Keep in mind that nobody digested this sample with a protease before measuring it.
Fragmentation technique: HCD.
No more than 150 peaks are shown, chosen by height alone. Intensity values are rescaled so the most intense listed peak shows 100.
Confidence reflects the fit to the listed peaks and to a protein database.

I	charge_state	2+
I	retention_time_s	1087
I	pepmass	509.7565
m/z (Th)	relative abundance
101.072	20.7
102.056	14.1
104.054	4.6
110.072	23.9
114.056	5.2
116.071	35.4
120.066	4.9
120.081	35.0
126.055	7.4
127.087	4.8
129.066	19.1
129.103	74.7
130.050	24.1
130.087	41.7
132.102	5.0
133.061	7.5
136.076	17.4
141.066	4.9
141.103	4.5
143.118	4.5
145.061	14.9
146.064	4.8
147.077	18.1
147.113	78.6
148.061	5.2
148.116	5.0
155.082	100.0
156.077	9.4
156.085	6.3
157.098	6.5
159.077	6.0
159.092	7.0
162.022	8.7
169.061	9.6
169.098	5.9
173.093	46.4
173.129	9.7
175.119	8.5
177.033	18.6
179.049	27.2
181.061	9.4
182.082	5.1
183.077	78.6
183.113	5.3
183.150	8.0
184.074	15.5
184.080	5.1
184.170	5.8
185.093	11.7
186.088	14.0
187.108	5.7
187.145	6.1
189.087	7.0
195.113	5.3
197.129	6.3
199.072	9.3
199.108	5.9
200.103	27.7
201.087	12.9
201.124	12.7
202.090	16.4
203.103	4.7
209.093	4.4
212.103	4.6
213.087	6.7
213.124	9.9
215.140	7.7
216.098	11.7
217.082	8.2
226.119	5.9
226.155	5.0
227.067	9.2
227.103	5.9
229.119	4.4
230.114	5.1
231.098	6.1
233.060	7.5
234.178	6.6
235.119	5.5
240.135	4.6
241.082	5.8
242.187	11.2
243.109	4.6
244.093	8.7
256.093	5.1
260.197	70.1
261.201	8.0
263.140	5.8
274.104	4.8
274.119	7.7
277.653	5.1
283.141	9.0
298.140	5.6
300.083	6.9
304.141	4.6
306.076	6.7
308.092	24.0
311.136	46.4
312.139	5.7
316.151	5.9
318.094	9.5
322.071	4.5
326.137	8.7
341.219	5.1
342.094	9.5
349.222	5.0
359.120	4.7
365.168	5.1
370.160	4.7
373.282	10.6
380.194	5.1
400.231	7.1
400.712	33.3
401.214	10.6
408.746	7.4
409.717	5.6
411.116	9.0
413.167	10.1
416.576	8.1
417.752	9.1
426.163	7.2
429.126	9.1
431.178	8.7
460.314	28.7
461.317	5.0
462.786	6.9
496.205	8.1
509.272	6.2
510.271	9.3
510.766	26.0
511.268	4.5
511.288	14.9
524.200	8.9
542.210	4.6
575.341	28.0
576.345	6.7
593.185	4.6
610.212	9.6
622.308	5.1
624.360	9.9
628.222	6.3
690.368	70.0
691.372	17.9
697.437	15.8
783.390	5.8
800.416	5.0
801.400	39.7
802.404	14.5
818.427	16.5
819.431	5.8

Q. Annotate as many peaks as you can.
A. 147.11 (y(1)), 260.20 (y(2)), 373.28 (y(3)), 460.31 (y(4)), 575.34 (y(5)), 690.37 (y(6)), 818.43 (y(7)), 409.72 (y(7)++), 201.09 (b(2)), 129.10 (y(1)-H2O), 130.09 (y(1)-NH3), 242.19 (y(2)-H2O), 800.42 (y(7)-H2O), 801.40 (y(7)-NH3), 400.71 (y(7)-H2O++), 183.08 (b(2)-H2O), 311.14 (b(3)-H2O), 426.16 (b(4)-H2O), 628.22 (b(6)-H2O), 102.06 (a(1)), 173.09 (a(2)), 298.14 (DSI-H2O internal), 300.08 (DDS-H2O internal), 316.15 (DSI internal), 318.09 (DDS internal), 359.12 (QDD internal), 431.18 (DDSI internal), 101.07 (immonium Q), 148.12 (y(1) iso1), 261.20 (y(2) iso1), 312.14 (b(3)-H2O iso1), 401.21 (y(7)-H2O++ iso1), 461.32 (y(4) iso1), 576.35 (y(5) iso1), 691.37 (y(6) iso1), 802.40 (y(7)-NH3 iso1), 819.43 (y(7) iso1)

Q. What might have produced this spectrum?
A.
  EAQDDSILK - 0.99

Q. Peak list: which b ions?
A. b2.